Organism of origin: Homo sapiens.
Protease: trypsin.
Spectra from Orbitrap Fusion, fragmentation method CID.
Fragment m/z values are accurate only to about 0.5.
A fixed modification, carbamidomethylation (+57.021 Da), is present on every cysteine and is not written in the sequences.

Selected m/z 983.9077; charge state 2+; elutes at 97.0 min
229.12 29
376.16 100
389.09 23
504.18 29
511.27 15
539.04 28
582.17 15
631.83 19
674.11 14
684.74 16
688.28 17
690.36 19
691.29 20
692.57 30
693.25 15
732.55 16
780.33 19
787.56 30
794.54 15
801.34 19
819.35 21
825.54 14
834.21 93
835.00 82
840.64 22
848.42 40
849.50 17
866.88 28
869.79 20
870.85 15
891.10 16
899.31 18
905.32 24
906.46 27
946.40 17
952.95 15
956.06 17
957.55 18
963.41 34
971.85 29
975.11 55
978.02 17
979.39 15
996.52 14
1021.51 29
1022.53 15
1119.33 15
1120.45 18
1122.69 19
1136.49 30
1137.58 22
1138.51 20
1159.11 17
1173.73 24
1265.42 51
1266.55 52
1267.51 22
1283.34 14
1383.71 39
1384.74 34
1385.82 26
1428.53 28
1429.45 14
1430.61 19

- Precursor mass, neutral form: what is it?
  Computed: 1965.801 Da. Method: (m/z − 1.00728) × 2.

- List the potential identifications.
  1) DIFYYEDDSEGEDIEK, high, 99%

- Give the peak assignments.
  b2 = 229.12; b3 = 376.16; y3 = 389.09; y4 = 504.18; a4 or y9 2+ = 511.27; b4 = 539.04; y6 = 690.36; y7-H2O = 801.34; y7 = 819.35; y14 2+ = 869.79; y8 = 906.46; b7 = 946.40; p-H2O 2+ = 975.11; y9 = 1021.51; y9 isotope = 1022.53; y10-NH3 = 1119.33; y10 = 1136.49; y10 isotope = 1137.58; y11 = 1265.42; y12 = 1428.53; y12 isotope = 1429.45

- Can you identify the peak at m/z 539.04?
  You are looking at b4 at m/z 539.04, which corresponds to the first 4 residues (DIFY), charge 1+.

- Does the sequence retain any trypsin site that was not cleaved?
  No, none.

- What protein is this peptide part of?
  Transcription termination factor 1 (TTF1, Q15361), residues 864 to 879.

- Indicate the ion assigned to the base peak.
  The ion b3 gives the peak at m/z 376.16; it corresponds to the first 3 residues (DIF), charge 1+.